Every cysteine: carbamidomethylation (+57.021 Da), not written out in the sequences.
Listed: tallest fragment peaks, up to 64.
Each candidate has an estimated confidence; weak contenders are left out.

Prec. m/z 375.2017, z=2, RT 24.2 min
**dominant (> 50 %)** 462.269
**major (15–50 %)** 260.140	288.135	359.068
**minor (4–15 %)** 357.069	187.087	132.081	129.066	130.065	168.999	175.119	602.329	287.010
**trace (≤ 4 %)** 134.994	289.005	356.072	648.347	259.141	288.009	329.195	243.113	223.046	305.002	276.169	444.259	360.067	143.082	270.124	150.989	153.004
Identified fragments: 462.269 -> y4, 260.140 -> a2, 288.135 -> b2, 175.119 -> y1, 648.347 -> y5, 259.141 -> y2-NH3, 276.169 -> y2, 444.259 -> y4-H2O, 270.124 -> b2-H2O
Best hit: TWSVTR (fairly confident)
PTMs: none
Molecular formula: C33H52N10O10
Theoretical neutral mass: 748.3868 Da
Precursor mass error: +2.7 ppm
Backbone bonds with an ion: 4 of 5
Organism: Homo sapiens
Order not fixed by the main ion series: S3-V4

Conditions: The sample analysed here came from Homo sapiens. Enzyme used for proteolysis: trypsin. MS2 fragmentation method: HCD.